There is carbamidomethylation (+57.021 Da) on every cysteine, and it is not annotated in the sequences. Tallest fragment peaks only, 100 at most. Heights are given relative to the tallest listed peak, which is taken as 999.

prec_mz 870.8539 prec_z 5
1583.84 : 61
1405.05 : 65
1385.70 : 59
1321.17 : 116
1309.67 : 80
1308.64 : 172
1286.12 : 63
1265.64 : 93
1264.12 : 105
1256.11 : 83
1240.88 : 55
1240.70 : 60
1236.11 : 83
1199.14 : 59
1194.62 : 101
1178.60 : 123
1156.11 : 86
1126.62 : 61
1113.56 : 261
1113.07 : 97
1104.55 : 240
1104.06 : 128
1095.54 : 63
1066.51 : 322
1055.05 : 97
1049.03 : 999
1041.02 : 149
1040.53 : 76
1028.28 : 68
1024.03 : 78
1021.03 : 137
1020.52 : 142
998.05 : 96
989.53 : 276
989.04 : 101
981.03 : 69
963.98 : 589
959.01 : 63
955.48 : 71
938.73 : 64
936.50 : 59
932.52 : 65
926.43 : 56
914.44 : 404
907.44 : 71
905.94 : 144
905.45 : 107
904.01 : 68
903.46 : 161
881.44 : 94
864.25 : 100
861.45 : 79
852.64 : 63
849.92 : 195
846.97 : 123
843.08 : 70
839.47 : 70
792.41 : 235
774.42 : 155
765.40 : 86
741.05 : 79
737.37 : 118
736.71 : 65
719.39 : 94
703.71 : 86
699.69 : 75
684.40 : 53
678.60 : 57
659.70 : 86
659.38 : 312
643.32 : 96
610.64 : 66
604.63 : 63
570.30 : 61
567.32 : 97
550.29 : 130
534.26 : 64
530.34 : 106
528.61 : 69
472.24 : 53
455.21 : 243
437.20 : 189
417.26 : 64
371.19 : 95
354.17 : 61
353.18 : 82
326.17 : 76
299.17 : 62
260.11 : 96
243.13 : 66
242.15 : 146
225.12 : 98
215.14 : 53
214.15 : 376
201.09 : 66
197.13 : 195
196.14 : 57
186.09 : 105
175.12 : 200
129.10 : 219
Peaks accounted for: 175.12 = y(1), 417.26 = y(3), 530.34 = y(4), 659.38 = y(5), 774.42 = y(6), 903.46 = y(7), 1066.51 = y(8), 1194.62 = y(9), 1308.64 = y(10), 1583.84 = y(12), 792.41 = y(12) 2+, 528.61 = y(12) 3+, 849.92 = y(13) 2+, 914.44 = y(14) 2+, 963.98 = y(15) 2+, 1020.52 = y(16) 2+, 1049.03 = y(17) 2+, 699.69 = y(17) 3+, 1113.07 = y(18) 2+, 1178.60 = y(19) 2+, 1264.12 = y(21) 2+, 843.08 = y(21) 3+, 242.15 = b(2), 371.19 = b(3), 472.24 = b(4), 998.05 = b(18) 2+, 1156.11 = b(21) 2+, 905.45 = y(14)-H2O 2+, 905.94 = y(14)-NH3 2+, 955.48 = y(15)-NH3 2+, 1040.53 = y(17)-NH3 2+, 1104.06 = y(18)-H2O 2+, 1104.55 = y(18)-NH3 2+, 225.12 = b(2)-NH3, 353.18 = b(3)-H2O, 354.17 = b(3)-NH3, 455.21 = b(4)-NH3, 567.32 = b(5)-H2O, 881.44 = b(8)-H2O, 846.97 = b(15)-H2O 2+, 904.01 = b(16)-NH3 2+, 932.52 = b(17)-NH3 2+, 989.04 = b(18)-H2O 2+, 989.53 = b(18)-NH3 2+, 1055.05 = b(19)-NH3 2+, 214.15 = a(2), 186.09 = GQ internal, 197.13 = TL-H2O internal, 201.09 = EA internal, 215.14 = TL internal, 243.13 = LE internal, 260.11 = MQ internal, 299.17 = LGQ internal, 1041.02 = y(17)-NH3 2+ M+1
Candidate: QLETLGQEKLKLEAELGNMQGLVEDFKNKYEDEINKR, probability 99%
Formula: C189H309N51O64S | Explained intensity: 69% | Source protein: Keratin, type II cytoskeletal 8 (KRT8, P05787) | Location: 150-186 | Order not fixed by the main ion series: Q1-L2, L5-L16, G17-N18, F26-K27, N35-K36

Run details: Sample source (organism): Homo sapiens. Experimental condition: clinical group: histologically normal; time: fetal; material: ovary; extract: basic reversed-phase peptide fractionation; method: basic reversed-phase fractionation, LTQ Orbitrap Elite; fraction: 01. Protease used: trypsin. Spectra were acquired by HCD fragmentation.